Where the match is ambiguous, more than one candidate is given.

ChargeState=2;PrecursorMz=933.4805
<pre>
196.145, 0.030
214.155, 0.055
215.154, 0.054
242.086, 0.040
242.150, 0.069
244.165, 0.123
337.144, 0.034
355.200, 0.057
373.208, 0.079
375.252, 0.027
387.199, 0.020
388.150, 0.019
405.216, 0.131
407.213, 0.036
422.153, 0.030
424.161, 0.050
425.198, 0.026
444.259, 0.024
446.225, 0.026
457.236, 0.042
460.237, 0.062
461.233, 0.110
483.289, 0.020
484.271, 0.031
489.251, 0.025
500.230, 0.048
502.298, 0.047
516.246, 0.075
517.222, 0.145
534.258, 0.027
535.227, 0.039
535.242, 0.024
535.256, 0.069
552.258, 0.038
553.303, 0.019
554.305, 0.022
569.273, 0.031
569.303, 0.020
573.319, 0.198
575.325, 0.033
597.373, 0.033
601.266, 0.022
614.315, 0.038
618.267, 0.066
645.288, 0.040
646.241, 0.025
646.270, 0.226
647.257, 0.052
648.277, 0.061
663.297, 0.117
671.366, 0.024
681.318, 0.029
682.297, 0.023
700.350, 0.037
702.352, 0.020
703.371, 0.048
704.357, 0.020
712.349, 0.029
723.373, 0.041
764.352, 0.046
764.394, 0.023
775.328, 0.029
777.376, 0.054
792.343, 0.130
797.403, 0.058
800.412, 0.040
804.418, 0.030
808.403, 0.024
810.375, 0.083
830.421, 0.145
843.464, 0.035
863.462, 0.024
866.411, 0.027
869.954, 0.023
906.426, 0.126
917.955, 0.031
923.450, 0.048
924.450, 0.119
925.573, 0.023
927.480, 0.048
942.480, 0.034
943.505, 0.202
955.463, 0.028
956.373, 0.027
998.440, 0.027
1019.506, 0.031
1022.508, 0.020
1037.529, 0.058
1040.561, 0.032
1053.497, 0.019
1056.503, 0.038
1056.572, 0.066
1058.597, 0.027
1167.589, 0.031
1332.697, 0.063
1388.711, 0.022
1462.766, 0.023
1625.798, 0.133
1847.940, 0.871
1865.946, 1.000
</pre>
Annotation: 244.165 -> y2; 373.208 -> y3; 460.237 -> y4; 573.319 -> y5; 830.421 -> y7; 943.505 -> y8; 1332.697 -> y11; 242.150 -> b2; 405.216 -> b3; 534.258 -> b4; 663.297 -> b5; 810.375 -> b6; 923.450 -> b7; 355.200 -> y3-H2O; 387.199 -> b3-H2O; 516.246 -> b4-H2O; 517.222 -> b4-NH3; 645.288 -> b5-H2O; 646.270 -> b5-NH3; 792.343 -> b6-H2O; 906.426 -> b7-NH3; 1019.506 -> b8-NH3; 1388.711 -> b11-H2O; 214.155 -> a2; 1865.946 -> prec; 422.153 -> YEE internal; 502.298 -> FLLQ internal; 535.242 -> LYEE internal
Assignment: QLYEEFLLQEISEPK
Confidence: high, 99%
Error: +0.3 ppm
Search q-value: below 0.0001
Taxon: Saccharomyces cerevisiae
Neutral mass: 1864.946 Da

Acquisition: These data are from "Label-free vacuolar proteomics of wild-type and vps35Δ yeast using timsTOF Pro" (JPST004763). The sample was obtained from Saccharomyces cerevisiae. Sample conditions: strain: BY4741; material: isolated vacuoles; genotype: vps35 deletion; time: stationary phase. Digest: trypsin. The experiment used timsTOF Pro as its mass spectrometer.